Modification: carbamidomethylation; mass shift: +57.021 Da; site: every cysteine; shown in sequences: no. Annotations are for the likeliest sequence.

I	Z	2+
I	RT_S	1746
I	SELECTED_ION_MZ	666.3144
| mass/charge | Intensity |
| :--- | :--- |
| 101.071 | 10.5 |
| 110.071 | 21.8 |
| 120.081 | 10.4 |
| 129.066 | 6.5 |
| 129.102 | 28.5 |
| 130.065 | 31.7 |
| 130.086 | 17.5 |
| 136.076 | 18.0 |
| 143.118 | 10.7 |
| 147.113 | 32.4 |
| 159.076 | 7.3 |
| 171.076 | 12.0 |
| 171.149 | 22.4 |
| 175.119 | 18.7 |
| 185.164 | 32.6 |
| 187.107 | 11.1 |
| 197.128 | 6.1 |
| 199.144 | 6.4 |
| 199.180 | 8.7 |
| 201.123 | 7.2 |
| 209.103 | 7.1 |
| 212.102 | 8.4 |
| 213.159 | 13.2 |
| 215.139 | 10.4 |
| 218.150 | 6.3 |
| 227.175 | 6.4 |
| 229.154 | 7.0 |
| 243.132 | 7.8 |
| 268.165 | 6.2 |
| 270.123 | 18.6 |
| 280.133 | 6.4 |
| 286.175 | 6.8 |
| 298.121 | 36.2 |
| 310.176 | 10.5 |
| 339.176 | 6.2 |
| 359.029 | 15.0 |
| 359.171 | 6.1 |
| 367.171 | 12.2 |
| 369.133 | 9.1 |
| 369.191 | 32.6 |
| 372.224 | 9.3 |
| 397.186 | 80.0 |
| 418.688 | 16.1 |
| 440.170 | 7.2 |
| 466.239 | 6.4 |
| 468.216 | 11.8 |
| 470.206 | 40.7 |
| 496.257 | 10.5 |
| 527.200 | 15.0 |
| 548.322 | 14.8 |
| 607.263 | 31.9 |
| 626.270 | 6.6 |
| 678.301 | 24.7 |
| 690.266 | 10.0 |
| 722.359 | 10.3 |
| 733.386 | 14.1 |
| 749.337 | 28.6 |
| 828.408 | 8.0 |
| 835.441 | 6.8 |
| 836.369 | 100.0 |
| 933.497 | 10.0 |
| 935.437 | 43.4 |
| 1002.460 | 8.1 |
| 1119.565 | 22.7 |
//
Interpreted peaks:
- 147.11: y1
- 310.18: y2
- 470.21: y3
- 607.26: y4
- 678.30: y5
- 749.34: y6
- 836.37: y7
- 418.69: y7^2
- 935.44: y8
- 298.12: b2
- 397.19: b3
- 496.26: b4
- 129.10: y1-H2O
- 130.09: y1-NH3
- 270.12: a2
- 369.19: a3
- 159.08: internal SA
- 171.15: internal VV-CO
- 187.11: internal VS
- 199.14: internal VV
- 209.10: internal AH
- 268.17: internal VVS-H2O
- 286.18: internal VVS
- 367.17: internal SAAH
- 369.13: internal AHC
- 440.17: internal AAHC
- 101.07: imm Q
- 110.07: imm H
- 136.08: imm Y
Possible peptides:
  (pyro)-QWVVSAAHCYK, 99%
Modified residues: cyclisation to pyroglutamate on the N-terminus
Bonds covered: 9 of 10
Observed mass: 1330.614 Da
Order taken from the database: Q1-W2

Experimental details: The sample was obtained from Homo sapiens. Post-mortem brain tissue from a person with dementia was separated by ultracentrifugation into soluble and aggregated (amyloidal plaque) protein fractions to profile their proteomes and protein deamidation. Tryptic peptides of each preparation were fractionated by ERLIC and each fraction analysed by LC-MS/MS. Sample details: run type: fraction series; material: post-mortem brain tissue; clinical group: dementia; fraction: ERLIC fraction 05. The fragmentation method was HCD.